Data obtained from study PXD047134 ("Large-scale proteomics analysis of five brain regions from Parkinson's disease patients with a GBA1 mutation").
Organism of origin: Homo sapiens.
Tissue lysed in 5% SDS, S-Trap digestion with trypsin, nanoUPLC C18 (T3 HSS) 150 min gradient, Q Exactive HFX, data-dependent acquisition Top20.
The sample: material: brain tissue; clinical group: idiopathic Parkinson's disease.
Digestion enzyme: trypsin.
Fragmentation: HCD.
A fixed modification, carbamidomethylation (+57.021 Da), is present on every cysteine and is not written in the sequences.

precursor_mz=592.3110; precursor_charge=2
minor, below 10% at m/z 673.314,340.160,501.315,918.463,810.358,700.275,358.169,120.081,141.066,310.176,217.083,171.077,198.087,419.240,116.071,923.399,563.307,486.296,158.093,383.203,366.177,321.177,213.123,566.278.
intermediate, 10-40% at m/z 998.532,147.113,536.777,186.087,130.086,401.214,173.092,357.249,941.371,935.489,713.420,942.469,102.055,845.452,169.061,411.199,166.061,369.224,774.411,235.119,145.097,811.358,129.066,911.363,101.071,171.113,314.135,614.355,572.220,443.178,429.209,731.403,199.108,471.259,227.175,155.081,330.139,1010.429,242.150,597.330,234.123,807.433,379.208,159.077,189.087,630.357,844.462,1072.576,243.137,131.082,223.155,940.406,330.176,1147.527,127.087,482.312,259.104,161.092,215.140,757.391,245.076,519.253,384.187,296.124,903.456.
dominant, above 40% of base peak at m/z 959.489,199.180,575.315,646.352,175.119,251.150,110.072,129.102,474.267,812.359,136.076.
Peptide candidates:
1) GQGPMVQEPLK: 99%
Mods: none; Calculated mass: 1182.6067 Da; Error: +0.6 ppm; Intensity explained: 20%; Cleavages seen: 8 of 10; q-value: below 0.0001; Source protein: Microtubule-associated protein 6 (MAP6, Q96JE9); Order not fixed by the main ion series: G1-Q2, P9-L10
Interpreted peaks: 147.113 y1 +K, 357.249 y3 +PL, 486.296 y4 +E, 614.355 y5 +Q, 713.420 y6 +V, 844.462 y7 +M, 471.259 y8(2+) +P, 998.532 y9 +G, 186.087 b2 +GQ, 340.160 b4 +GP, 129.102 y1-H2O, 130.086 y1-NH3, 597.330 y5-NH3, 169.061 b2-NH3, 158.093 a2, 101.071 imm Q, 102.055 imm E